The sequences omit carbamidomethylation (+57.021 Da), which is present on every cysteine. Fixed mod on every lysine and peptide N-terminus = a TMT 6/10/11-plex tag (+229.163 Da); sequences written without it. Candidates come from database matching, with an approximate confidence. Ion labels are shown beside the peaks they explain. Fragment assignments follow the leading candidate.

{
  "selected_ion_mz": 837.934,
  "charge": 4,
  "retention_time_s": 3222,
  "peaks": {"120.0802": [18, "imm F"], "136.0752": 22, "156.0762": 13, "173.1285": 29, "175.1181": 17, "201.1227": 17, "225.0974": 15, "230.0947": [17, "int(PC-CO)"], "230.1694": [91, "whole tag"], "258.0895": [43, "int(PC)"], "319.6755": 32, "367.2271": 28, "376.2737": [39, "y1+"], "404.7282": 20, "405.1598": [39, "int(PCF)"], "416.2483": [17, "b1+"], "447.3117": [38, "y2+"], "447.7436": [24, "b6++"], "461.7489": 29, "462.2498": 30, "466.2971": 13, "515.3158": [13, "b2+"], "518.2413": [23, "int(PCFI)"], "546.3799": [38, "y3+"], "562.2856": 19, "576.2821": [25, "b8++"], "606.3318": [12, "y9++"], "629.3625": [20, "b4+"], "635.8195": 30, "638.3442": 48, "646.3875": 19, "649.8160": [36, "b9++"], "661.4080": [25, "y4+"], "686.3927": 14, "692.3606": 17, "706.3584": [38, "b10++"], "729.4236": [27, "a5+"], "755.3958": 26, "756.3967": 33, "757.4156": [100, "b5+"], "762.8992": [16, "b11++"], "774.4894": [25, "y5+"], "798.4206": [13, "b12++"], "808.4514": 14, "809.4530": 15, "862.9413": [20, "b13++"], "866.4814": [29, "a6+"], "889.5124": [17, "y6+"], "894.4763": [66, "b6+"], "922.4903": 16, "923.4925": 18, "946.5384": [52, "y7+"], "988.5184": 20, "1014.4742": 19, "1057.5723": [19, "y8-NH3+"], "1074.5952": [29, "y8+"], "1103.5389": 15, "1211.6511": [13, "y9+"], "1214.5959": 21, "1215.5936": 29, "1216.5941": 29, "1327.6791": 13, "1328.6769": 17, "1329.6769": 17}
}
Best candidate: WVGGQHPCFIIAEIGQN(+0.98)HQGDLDVAK
Conf.: fairly high, 85%
Not ruled out: WVGGQHPCFIIAEIGQ(+0.98)NHQGDLDVAK (very low, 5%)
The site of the modification is ambiguous.
Formula: C144[13C]8H232N38[15N]2O43S
Matched intensity: 58%
Backbone bonds with an ion: 20 of 25
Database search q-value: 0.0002
Precursor neutral mass: 3347.707 Da
Residues whose order the peaks leave open: P7-C8, I14-N17

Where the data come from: The sample analysed here came from Homo sapiens. The digestion used trypsin. The spectra come from Orbitrap Fusion, and fragmentation was by HCD.